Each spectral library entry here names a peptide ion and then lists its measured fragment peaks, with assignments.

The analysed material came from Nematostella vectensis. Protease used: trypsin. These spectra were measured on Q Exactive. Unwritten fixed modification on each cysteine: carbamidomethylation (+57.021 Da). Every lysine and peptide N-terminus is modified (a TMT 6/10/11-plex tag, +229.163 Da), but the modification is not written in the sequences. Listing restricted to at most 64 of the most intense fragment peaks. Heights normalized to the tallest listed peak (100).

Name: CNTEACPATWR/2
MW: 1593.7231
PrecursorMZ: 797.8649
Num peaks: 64
100.112 16
101.071 10
102.055 9 imm E
112.087 16 imm R-17
133.042 13 imm C(cam)
138.054 9
140.046 59
150.054 6
158.092 19 y1-17
168.065 16
175.118 66 y1
175.155 6
176.158 13
188.159 16
230.169 100 cleaved tag
248.179 9
266.078 10
272.133 13
289.160 7
289.205 7
307.104 14
317.200 21
325.114 9
344.171 8 y2-17
376.273 7
390.200 9 b1
400.191 6
417.219 20
417.263 10
445.258 20
504.242 11 b2
608.321 12
617.295 9
630.331 8 y5
734.327 16 b4
737.361 22
743.435 6
750.486 6
776.352 15
805.367 15 b5
858.438 10
861.395 9 y7
865.419 26
874.386 8
937.397 6 a6
965.397 15 b6
978.504 11
987.471 6
1049.545 8
1092.483 6
1150.544 8
1178.578 7
1179.587 14
1206.531 12
1279.606 9
1366.615 12
1394.560 6
1420.569 7
1421.638 9
1423.651 7
1437.591 35
1438.596 72
1439.682 26
1577.778 13
Match confidence: 0.99

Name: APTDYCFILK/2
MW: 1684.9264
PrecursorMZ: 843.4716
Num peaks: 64
100.103 2
110.071 5
120.081 7 imm F
133.043 3 imm C(cam)
136.075 6 imm Y
158.135 3
171.112 3 internal-PT-28
175.118 4
176.159 16
188.159 10
199.107 2 internal-PT
229.165 2
229.185 2
230.169 100 cleaved tag
248.179 2
273.211 42 a1
288.202 3
296.122 3 internal-PTD-18
301.206 62 b1
308.105 2 internal-CF
314.133 9 internal-PTD
324.100 3 internal-YC
376.274 38 y1
398.259 2 b2
421.189 2 internal-CFI
449.202 3
471.169 2 internal-YCF
471.311 2 a3
477.197 4 internal-PTDY
489.358 25 y2
499.305 3 b3
602.441 10 y3
614.332 29 b4
637.226 2 internal-PTDYC
693.869 3
701.406 2
749.509 8 y4
777.395 4 b5
784.294 3 internal-PTDYCF
821.953 2
846.414 2
909.428 2 a6
909.537 5 y5
937.424 6 b6
1056.499 3 a7
1072.603 8 y6
1084.492 6 b7
1170.589 2
1187.626 2 y7
1188.630 5
1197.579 4 b8
1198.581 9
1228.603 3
1289.679 3
1310.663 2 b9
1311.663 6
1385.730 6 y9
1386.730 25
1446.712 2
1450.730 2
1457.765 5
1511.783 2
1528.804 14
1668.916 3
Match confidence: 0.99

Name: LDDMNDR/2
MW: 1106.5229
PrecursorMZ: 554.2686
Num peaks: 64
100.103 2
104.053 14 imm M
110.071 3
112.087 13 imm R-17
113.071 3
115.086 3
116.070 8
157.108 2 y1-18
158.055 4
158.092 14 y1-17
158.135 3
175.118 100 y1
176.159 6
188.159 7
230.076 3 internal-ND
230.169 50 cleaved tag
238.081 2
248.180 2
255.108 2
273.118 9 y2-17
290.145 5 y2
301.186 2
315.258 8 a1
343.253 10 b1
352.124 2
359.212 4
360.279 2
361.116 2 internal-DMN
370.133 3
376.274 6
387.161 7 y3-17
404.187 3 y3
458.279 22 b2
475.306 3
488.253 5
501.321 5
505.316 3
518.201 3 y4-17
522.333 3
535.227 45 y4
573.305 64 b3
633.227 2 y5-17
650.254 26 y5
676.352 2 a4
704.346 15 b4
721.370 3
731.380 2
748.253 2 y6-17
749.391 2
765.280 11 y6
776.286 2
790.398 3 a5
818.388 9 b5
861.429 2
878.364 7
916.381 2 b6-17
931.501 2
932.375 13
933.418 23 b6
948.521 4
949.398 13
949.521 20
950.395 56
1089.514 3
Match confidence: 0.99

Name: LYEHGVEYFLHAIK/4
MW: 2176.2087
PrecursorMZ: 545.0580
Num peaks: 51
102.055 3 imm E
110.071 100 imm H
120.080 11 imm F
136.075 5 imm Y
157.096 3 internal-GV
157.133 1
166.060 1
176.159 1
181.107 2 internal-HA-28
195.087 1 internal-HG
209.102 6 internal-HA
229.117 1 internal-VE
230.169 9 cleaved tag
248.179 1
251.149 2 internal-LH
265.117 1 internal-YE-28
286.138 2 internal-GVE
293.111 3 internal-YE
311.137 1 internal-YF
315.258 1 a1
322.186 1 internal-LHA
343.253 6 b1
376.274 20 y1
440.180 1 internal-EYF
478.320 1 a2
489.357 22 y2
506.315 8 b2
560.394 29 y3
607.362 4 a3
635.357 22 b3
697.452 18 y4
726.411 1 p^3
744.420 3 a4
772.415 16 b4
810.536 2 y5
829.436 22 b5
900.510 6 a6
928.505 11 b6
1029.552 3 a7
1039.536 2 b7-18
1057.547 35 b7
1089.103 1 p^2
1192.614 6 a8
1202.596 2 b8-18
1220.609 22 b8
1249.705 1 y8
1339.682 4 a9
1367.675 7 b9
1405.796 2 y10
1480.758 1 b10
1634.022 2
Match confidence: 0.99